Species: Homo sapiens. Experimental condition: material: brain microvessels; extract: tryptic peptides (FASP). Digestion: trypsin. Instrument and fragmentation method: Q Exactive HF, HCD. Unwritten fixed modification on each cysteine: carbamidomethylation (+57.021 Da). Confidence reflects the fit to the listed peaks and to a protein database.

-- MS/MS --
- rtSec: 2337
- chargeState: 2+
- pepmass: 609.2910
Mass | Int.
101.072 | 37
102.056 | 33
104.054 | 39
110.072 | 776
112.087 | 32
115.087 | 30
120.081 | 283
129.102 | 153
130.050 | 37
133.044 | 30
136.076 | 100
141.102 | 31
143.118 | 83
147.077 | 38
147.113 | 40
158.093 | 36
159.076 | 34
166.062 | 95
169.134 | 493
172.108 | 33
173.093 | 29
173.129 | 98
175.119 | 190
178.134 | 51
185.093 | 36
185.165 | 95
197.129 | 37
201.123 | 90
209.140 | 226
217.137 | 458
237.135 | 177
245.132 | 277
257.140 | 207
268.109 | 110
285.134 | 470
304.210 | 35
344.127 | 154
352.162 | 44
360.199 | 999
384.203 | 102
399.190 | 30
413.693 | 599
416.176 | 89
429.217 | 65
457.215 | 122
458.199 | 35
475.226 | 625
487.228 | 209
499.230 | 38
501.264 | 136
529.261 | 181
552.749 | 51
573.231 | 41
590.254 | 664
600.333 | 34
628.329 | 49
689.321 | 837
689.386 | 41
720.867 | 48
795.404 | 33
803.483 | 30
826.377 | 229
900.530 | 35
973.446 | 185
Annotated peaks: 175.119 is y1, 360.199 is y4, 475.226 is y5, 590.254 is y6, 689.321 is y7, 826.377 is y8, 413.693 is y8^2, 973.446 is y9, 487.228 is y9^2, 552.749 is y10^2, 245.132 is b2, 529.261 is b4, 628.329 is b5, 158.093 is y1-NH3, 573.231 is y6-NH3, 217.137 is a2, 501.264 is a4, 600.333 is a5, 209.140 is internal-HV-CO, 237.135 is internal-HV, 257.140 is internal-FH-CO, 285.134 is internal-FH, 352.162 is internal-HVD, 384.203 is internal-FHV, 416.176 is internal-MFH, 499.230 is internal-FHVD, 104.054 is M immonium, 110.072 is H immonium, 112.087 is R-NH3 immonium, 120.081 is F immonium
Top candidate: LMFHVDN[Deamidated]GAGR (0.98)
PTMs: deamidation on N7
Formula: C52H80N16O16S
Calculated monoisotopic mass: 1216.5659 Da
Precursor mass error: +1.3 ppm
Bonds covered: 8 of 10
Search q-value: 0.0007
Species: Homo sapiens
Order not fixed by the main ion series: G8-G10